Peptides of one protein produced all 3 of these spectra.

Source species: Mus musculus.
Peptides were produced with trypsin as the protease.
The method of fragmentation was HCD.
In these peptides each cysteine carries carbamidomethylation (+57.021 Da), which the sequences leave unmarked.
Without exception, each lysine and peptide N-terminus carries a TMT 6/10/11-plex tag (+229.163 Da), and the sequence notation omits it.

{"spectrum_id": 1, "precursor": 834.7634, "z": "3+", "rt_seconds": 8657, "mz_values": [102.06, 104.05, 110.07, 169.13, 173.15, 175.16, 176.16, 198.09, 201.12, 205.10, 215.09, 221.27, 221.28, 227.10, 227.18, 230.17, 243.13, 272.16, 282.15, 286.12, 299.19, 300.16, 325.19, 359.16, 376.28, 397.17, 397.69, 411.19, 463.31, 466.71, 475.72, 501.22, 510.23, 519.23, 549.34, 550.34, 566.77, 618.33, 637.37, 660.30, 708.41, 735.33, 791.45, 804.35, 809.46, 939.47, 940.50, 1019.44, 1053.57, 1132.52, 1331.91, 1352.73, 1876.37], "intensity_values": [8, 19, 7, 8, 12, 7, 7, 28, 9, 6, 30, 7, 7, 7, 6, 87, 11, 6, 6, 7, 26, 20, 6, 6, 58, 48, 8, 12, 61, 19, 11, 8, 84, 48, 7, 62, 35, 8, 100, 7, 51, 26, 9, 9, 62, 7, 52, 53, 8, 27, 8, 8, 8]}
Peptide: S(+79.97)PPSGSQSLLEGIMTASSSK
Certainty: 0.99
Assignments:
102.06,E immonium
104.05,M immonium
201.12,internal-SL
227.18,internal-LL
230.17,whole tag
243.13,internal-LE
282.15,internal-PPS
300.16,internal-LEG
376.28,y1
397.17,b1
463.31,y2
550.34,y3
637.37,y4
660.30,b4-H2O
708.41,y5
735.33,b5
791.45,y6-H2O
804.35,b6-H2O
809.46,y6
939.47,b8-H3PO4
940.50,y7
1019.44,b8-H2O
1132.52,b9-H2O
1352.73,y11

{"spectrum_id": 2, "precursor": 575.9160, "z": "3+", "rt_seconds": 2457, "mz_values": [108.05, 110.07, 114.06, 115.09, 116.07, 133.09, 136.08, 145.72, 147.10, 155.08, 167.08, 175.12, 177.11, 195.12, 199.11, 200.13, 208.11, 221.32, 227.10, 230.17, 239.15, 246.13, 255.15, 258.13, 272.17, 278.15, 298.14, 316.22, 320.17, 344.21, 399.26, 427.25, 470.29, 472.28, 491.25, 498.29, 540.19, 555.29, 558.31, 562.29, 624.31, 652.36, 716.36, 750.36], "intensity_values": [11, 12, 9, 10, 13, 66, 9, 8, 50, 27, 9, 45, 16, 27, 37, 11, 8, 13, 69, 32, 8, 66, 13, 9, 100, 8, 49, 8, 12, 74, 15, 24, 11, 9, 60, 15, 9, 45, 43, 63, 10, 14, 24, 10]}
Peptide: NM(+15.99)APGAGCS(+79.97)PGEPR
Certainty: 0.99
Assignments:
175.12,y1
230.17,whole tag
255.15,y2-NH3
272.17,y2
278.15,y5^2
316.22,a1
344.21,b1
427.25,b2-CH4SO
491.25,b2
498.29,b3-CH4SO
555.29,y5
562.29,b3
624.31,y6-H3PO4
652.36,b5-CH4SO
716.36,b5

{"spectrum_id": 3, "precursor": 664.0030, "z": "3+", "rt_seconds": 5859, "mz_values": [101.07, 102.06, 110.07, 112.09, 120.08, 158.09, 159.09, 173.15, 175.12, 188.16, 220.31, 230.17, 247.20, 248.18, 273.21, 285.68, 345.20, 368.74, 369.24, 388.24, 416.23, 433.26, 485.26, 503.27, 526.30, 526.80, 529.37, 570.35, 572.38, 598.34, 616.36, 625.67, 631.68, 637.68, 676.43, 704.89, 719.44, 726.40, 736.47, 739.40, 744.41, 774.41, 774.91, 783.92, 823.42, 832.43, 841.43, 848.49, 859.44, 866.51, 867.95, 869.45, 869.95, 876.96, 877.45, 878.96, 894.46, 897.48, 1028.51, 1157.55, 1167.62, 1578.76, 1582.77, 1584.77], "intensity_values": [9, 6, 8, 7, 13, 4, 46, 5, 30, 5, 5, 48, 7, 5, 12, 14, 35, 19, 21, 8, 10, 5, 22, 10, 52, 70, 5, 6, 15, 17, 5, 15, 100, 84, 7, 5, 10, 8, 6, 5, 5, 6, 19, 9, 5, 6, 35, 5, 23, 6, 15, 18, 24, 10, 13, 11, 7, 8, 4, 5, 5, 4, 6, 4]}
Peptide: DAS(+79.97)LQDWEFGKR
Certainty: 0.99
Assignments:
101.07,Q immonium
102.06,E immonium
112.09,R-NH3 immonium
120.08,F immonium
158.09,y1-NH3
159.09,W immonium
175.12,y1
230.17,whole tag
345.20,b1
368.74,y4^2
388.24,a2
416.23,b2
433.26,y5^2
485.26,b3-H3PO4
526.30,y6^2
572.38,y3-NH3
598.34,b4-H3PO4
719.44,y4-NH3
726.40,b5-H3PO4
736.47,y4
774.41,y11-H3PO4^2
841.43,b6-H3PO4
848.49,y5-NH3

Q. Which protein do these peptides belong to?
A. 182 kDa tankyrase-1-binding protein (Tnks1bp1, P58871).